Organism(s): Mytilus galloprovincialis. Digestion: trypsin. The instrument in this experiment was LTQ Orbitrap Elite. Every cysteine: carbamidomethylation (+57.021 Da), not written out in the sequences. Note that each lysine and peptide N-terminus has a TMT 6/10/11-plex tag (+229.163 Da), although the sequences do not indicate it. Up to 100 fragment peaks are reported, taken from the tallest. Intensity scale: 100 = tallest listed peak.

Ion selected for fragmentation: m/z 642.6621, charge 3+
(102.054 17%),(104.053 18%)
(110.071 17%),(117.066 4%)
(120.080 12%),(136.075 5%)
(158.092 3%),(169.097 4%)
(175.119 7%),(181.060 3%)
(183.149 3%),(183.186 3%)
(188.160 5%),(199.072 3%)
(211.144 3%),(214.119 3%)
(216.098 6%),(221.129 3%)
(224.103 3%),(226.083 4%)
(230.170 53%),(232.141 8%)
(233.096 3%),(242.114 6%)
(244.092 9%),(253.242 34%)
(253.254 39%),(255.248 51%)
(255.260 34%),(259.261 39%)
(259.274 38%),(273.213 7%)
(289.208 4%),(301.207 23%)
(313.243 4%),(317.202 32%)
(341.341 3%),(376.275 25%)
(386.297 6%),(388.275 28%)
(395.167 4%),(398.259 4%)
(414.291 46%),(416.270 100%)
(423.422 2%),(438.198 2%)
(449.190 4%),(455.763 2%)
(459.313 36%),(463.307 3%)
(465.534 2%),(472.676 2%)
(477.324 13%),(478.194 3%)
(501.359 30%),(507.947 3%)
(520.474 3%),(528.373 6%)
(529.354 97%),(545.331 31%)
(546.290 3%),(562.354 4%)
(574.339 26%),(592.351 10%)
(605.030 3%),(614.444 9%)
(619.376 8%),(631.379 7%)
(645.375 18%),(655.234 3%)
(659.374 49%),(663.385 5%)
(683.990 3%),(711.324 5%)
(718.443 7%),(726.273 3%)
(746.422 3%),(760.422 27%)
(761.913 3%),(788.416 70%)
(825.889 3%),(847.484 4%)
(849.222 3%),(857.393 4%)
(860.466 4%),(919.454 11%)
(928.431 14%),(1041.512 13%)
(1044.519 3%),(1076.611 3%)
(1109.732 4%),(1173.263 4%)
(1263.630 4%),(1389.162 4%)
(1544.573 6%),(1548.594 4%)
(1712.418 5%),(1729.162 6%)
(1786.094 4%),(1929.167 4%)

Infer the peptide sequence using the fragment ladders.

The precursor's neutral mass is 1924.964 Da, given m/z 642.6621 and charge 3+.

y ladder (C-terminus first), start = water + proton (19.018):
y1 376.275: +357.257 = K(+229.16)
y2 477.324: +101.049 = T
y3 592.351: +115.027 = D
y4 663.385: +71.034 = A
Intact peptide (MH+) less the final y ion: 1262.59 = a gap that this step does not resolve

We read the b series from the N-terminus, starting from a proton (1.007):
b1 301.207: +300.200 = A with the terminal +229.16
b2 414.291: +113.084 = L/I
b3 545.331: +131.040 = M
b4 659.374: +114.043 = N
b5 788.416: +129.042 = E
b6 919.454: +131.038 = M

Across the two ladders, b 919.454 to the complement of y 663.385: 344.14 = a gap that this step does not resolve

Together the steps give ALMNEM[gap 344.14]ADTK, with each open stretch written as its mass. L is written for L/I.

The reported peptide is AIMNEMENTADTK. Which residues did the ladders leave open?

344.14: ENT, 344.133 by calculation
Whole peptide: calculated 1924.964 Da, measured 1924.964.

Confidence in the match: high, 99%
Peak labels: 788.416 [b5], 230.170 [whole tag], 659.374 [b4], 414.291 [b2], 459.313 [y2-18], 545.331 [b3], 760.422 [a5], 574.339 [y3-18], 376.275 [y1], 301.207 [b1], 104.053 [immonium M], 645.375 [y4-18], 102.054 [immonium E], 477.324 [y2], 919.454 [b6], 592.351 [y3], 631.379 [a4], 273.213 [a1], 386.297 [a2], 663.385 [y4], 860.466 [y6-18], 746.422 [y5-18]